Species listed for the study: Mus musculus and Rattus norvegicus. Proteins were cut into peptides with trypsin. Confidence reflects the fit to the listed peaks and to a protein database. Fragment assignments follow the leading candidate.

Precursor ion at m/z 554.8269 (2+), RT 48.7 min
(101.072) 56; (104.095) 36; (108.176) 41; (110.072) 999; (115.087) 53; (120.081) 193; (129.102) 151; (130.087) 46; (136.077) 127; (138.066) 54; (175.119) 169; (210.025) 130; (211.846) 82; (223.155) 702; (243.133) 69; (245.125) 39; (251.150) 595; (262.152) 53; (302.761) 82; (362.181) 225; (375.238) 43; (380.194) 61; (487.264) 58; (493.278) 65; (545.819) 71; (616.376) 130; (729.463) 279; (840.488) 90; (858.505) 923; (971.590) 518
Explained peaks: 101.072 imm Q, 110.072 imm H, 175.119 y1, 223.155 a2, 243.133 internal LE, 245.125 y2-NH3, 251.150 b2, 262.152 y2, 362.181 b3-H2O, 375.238 y3, 380.194 b3, 493.278 b4, 545.819 precursor-H2O^2+, 616.376 y5, 729.463 y6, 840.488 y7-H2O, 858.505 y7, 971.590 y8
Likeliest peptide: HLEILQLSR
Estimated confidence: near certain
Chemical formula: C49H85N15O14
Calculated mass: 1107.6400 Da
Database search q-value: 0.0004
From protein: Leucine-rich repeat-containing protein 4C (Lrrc4c, Q8C031)
Protein positions: 101-109
Taxon: Mus musculus
Precursor neutral mass: 1107.639 Da
Order taken from the database: L5-Q6